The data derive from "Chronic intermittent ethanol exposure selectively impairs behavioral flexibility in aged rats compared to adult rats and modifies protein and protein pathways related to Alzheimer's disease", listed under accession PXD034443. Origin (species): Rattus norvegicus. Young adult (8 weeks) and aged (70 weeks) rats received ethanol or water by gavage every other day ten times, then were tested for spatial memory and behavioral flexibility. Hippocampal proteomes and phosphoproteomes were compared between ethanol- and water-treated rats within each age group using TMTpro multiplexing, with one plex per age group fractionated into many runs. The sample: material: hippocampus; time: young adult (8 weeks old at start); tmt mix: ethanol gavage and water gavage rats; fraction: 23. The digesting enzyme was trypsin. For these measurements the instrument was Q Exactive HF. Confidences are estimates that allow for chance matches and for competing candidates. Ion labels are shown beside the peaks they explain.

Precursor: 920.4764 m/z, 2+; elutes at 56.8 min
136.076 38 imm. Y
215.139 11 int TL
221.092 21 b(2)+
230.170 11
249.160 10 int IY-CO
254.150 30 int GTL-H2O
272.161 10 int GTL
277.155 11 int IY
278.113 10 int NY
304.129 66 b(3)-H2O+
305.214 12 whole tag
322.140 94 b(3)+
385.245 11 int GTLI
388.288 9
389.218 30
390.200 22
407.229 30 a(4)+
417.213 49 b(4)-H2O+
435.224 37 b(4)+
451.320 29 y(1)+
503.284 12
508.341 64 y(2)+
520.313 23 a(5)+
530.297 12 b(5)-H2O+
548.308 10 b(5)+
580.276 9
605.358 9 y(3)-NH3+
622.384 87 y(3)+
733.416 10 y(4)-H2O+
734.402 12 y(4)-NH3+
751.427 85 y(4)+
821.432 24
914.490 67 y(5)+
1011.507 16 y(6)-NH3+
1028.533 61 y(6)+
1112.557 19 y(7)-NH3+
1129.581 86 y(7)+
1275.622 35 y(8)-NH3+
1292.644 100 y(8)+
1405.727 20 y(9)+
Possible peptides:
#1 YGTLIYTNYENGK[TMTpro]: 99%
Molecular formula: C78[13C]7H127N17[15N]2O26
Precursor mass error: +0.4 ppm
Bond coverage: 11 of 12
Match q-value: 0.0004
Protein match: Glutathione S-transferase P (Gstp1, P04906)
Protein positions: 104-116
Protein's organism: Rattus norvegicus
Measured neutral mass: 1838.938 Da
Residues the ladder does not order: Y1-G2